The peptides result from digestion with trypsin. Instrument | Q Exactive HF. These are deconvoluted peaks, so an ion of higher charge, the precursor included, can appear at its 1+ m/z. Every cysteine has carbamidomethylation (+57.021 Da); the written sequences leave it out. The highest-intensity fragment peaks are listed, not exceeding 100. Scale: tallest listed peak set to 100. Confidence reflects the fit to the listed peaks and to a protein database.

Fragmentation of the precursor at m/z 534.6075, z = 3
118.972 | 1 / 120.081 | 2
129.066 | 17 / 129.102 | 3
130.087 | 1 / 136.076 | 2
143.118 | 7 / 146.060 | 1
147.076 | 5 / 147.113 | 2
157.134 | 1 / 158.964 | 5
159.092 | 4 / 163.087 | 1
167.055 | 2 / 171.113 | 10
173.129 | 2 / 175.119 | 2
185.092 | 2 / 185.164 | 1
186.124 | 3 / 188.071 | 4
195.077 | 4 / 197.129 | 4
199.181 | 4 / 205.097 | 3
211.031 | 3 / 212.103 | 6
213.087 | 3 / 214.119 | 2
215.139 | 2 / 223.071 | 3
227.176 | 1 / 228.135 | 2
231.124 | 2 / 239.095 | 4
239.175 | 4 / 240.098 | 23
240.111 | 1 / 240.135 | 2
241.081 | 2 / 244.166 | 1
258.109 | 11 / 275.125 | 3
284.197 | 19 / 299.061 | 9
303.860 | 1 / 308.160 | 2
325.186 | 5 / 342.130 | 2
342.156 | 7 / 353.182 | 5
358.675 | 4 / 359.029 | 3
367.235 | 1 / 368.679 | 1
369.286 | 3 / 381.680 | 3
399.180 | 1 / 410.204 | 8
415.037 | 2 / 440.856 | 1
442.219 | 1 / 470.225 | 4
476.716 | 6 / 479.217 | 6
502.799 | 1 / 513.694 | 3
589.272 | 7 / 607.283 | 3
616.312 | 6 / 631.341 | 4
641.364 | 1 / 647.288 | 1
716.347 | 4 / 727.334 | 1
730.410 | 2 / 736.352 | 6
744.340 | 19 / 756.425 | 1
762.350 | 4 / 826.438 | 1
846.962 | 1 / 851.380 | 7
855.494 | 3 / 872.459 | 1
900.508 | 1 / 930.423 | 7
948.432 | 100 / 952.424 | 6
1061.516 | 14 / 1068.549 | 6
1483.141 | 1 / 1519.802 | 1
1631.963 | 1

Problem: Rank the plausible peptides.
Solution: EQIGLIPDEKHHW
Confidence: firm
Close rivals: none found

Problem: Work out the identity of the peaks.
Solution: 143.118 int(IG-CO); 159.092 imm. W; 171.113 int(IG); 185.092 int(PD-CO); 199.181 int(LI-CO); 205.097 y(1); 213.087 int(PD); 227.176 int(LI); 240.098 b(2)-H2O; 240.111 y(3)++; 241.081 b(2)-NH3; 258.109 b(2); 275.125 int(HH); 284.197 int(IGL); 342.130 int(PDE); 342.156 y(2); 353.182 b(3)-H2O; 368.679 y(5)++; 410.204 b(4)-H2O; 470.225 int(PDEK); 479.217 y(3); 607.283 int(PDEKH); 616.312 y(10)++; 736.352 y(5); 744.340 int(PDEKHH); 851.380 y(6); 930.423 y(7)-H2O; 948.432 y(7); 1061.516 y(8)

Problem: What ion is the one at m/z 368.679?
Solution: The peak at m/z 368.679 is y(5)++: the last 5 residues (EKHHW), charge 2+.

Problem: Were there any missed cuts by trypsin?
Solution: 1, namely after K10.

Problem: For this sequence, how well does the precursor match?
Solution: Computed m/z 534.6072, giving +0.5 ppm error.

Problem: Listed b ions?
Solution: b2.